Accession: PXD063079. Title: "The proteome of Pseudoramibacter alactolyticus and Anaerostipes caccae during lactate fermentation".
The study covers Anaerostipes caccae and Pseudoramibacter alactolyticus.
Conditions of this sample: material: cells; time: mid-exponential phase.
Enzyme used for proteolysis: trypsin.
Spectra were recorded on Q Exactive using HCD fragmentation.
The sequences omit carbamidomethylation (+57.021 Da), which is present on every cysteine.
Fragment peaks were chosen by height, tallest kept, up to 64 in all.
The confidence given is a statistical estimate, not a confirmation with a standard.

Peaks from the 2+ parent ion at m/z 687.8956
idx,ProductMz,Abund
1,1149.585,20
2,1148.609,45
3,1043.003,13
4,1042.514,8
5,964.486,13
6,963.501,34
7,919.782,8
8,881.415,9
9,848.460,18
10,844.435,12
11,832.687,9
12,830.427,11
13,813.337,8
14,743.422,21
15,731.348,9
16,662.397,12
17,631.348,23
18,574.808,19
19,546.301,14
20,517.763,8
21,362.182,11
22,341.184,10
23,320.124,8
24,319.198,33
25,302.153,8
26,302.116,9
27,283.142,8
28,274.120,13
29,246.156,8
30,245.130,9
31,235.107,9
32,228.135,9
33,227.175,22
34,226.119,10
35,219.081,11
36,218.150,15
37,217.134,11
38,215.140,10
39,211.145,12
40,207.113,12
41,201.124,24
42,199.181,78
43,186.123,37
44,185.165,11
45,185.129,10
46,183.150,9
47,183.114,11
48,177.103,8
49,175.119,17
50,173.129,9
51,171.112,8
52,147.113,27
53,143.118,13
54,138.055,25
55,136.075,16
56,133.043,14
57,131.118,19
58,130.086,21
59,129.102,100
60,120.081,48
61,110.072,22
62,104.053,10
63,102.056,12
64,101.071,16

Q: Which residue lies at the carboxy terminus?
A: K, that is, lysine.

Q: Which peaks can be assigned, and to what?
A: 147.113 -> y1 +K, 218.150 -> y2 +A, 319.198 -> y3 +T, 662.397 -> y6 +MLV, 848.460 -> y7 +W, 963.501 -> y8 +D, 546.301 -> y9++ +K, 1148.609 -> y10 +G, 574.808 -> y10++, 631.348 -> y11++ +I, 227.175 -> b2 +LI, 844.435 -> b7, 129.102 -> y1-H2O, 130.086 -> y1-NH3, 201.124 -> y2-NH3, 199.181 -> a2, 104.053 -> imm. M

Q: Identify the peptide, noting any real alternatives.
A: LIGKDWMLVTAK (0.99)

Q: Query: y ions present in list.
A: y1, y2, y3, y6, y7, y8, y9, y10 and y11.